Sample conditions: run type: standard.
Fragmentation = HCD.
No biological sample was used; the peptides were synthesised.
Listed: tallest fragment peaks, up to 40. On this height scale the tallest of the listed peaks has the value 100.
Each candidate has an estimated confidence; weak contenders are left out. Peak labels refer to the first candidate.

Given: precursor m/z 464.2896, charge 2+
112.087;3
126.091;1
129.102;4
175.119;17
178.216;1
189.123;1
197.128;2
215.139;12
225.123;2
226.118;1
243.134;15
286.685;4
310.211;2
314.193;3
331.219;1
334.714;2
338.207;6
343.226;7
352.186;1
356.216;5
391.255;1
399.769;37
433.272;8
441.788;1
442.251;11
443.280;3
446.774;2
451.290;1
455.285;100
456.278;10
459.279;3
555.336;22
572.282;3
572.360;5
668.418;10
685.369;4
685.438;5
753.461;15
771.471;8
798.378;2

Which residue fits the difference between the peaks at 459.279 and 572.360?
Delta = 113.081; match: leucine or isoleucine (L/I) (residue mass 113.084).

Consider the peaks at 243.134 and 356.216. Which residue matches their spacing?
gap=113.082; residue=leucine or isoleucine (L/I); residue mass=113.084

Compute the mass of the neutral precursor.
That works out to 926.565 Da: (m/z − 1.00728) × 2.

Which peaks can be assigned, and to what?
y1 +R (175.119) | y2 +R (331.219) | y3 +Q (459.279) | y4 +L (572.360) | y4^2 (286.685) | y5^2 +I (343.226) | y6^2 +L (399.769) | b2 +EL (243.134) | b3 +I (356.216) | b6 +LQR (753.461) | y2-17 (314.193) | y3-17 (442.251) | y4-17 (555.336) | y5-17 (668.418) | y5-17^2 (334.714) | y6-17^2 (391.255) | b2-18 (225.123) | b3-18 (338.207) | b4-18 (451.290) | a2 (215.139) | prec-18^2 (455.285) | immonium R-17 (112.087)

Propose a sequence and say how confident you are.
ELILQRR
Est. probability: 0.99